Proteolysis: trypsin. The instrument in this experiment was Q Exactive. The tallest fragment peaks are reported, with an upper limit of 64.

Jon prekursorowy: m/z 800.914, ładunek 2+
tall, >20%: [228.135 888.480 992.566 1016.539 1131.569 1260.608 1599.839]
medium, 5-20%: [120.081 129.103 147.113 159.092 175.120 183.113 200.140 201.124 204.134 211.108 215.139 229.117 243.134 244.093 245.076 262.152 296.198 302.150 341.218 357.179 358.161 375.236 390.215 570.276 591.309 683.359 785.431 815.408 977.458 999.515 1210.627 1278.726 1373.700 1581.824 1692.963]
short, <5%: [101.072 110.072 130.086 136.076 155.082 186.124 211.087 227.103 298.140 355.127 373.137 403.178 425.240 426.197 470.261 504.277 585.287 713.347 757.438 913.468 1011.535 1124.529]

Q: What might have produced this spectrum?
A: LNIEDQPSLSELSR - very strong, 99%

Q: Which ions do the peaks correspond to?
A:
y1 175.120
y2 262.152
y3 375.236
y4 504.277
y5 591.309
y8 888.480
y9 1016.539
y10 1131.569
y11 1260.608
y12 1373.700
b2 228.135
b3 341.218
b4 470.261
b5 585.287
b6 713.347
y9-NH3 999.515
b2-NH3 211.108
a2 200.140
SL-H2O internal 183.113
SL internal 201.124
IE-CO internal 215.139
IE internal 243.134
DQ internal 244.093
ED internal 245.076
EDQ-H2O internal 355.127
NIE internal 357.179
IED internal 358.161
EDQ internal 373.137
imm Q 101.072

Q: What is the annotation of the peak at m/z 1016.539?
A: You are looking at y9 at m/z 1016.539, which corresponds to the last 9 residues (QPSLSELSR), charge 1+.

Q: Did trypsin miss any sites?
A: None were missed.

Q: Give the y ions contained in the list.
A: y1, y2, y3, y4, y5, y8, y9, y10, y11 and y12.